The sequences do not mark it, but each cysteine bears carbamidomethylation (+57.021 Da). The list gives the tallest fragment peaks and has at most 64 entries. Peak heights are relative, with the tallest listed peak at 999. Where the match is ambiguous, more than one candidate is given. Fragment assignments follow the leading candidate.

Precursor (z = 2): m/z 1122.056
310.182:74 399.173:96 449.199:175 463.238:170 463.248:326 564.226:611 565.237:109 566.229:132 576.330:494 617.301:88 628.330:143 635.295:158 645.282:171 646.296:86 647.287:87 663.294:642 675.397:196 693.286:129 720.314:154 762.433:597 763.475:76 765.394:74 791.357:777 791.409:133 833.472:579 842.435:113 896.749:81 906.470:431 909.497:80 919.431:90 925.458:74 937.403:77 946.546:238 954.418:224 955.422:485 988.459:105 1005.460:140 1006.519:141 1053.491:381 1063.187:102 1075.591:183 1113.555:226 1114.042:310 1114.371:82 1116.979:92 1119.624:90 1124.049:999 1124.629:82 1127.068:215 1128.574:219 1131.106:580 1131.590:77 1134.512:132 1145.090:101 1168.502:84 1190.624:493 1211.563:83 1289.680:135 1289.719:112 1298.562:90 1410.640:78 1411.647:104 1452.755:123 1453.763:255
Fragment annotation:
* 463.248 = y4
* 576.330 = y5
* 675.397 = y6
* 762.433 = y7
* 833.472 = y8
* 946.546 = y9
* 1075.591 = y10
* 1190.624 = y11
* 1289.680 = y12
* 1452.755 = y13
* 449.199 = b4
* 564.226 = b5
* 663.294 = b6
* 791.357 = b7
* 954.418 = b8
* 1053.491 = b9
* 1168.502 = b10
* 1410.640 = b12
* 645.282 = b6-H2O
* 937.403 = b8-NH3
* 635.295 = a6
* 1113.555 = precursor-NH3++
* 1411.647 = b12 13C
First choice: YAVDDVQYVDEIASVLTSQK
ID confidence: 0.99
Molecular formula: C99H155N23O36; Theoretical neutral mass: 2242.1005 Da; Share of listed intensity explained: 51%; Bond coverage: 13 of 19; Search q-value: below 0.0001

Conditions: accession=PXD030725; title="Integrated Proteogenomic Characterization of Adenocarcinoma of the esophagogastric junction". Sample organism: Homo sapiens. Enzyme: trypsin. These spectra were measured on autoflex.